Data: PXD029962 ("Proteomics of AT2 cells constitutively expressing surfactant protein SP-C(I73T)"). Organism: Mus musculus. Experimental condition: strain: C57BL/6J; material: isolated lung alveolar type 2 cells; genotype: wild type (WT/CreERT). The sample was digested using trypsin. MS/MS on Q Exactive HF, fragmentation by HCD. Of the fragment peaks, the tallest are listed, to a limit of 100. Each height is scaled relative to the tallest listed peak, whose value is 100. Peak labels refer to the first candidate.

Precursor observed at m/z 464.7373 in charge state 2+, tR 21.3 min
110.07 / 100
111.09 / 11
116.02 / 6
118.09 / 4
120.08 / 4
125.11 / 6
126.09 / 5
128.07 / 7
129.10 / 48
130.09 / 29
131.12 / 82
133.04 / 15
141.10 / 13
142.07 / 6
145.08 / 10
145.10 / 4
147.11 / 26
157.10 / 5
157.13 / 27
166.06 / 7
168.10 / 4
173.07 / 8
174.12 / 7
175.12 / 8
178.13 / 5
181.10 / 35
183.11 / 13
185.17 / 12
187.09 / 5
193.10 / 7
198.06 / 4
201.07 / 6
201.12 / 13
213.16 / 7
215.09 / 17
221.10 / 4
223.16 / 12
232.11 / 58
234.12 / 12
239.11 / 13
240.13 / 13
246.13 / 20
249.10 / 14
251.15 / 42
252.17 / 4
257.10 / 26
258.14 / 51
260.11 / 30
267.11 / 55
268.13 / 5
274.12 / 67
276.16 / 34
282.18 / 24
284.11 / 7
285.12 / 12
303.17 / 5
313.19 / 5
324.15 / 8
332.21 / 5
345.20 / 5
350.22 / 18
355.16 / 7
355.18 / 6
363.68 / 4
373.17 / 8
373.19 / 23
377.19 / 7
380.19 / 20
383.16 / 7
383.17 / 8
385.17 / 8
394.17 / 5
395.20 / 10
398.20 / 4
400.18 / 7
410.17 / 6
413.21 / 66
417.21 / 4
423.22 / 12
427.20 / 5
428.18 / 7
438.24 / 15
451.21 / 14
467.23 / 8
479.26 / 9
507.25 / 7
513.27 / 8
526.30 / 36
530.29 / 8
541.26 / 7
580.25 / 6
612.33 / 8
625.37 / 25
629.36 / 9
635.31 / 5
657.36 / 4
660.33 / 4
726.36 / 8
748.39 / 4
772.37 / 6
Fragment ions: -
Putative peptide: no peptide assigned
Measured neutral mass: 927.460 Da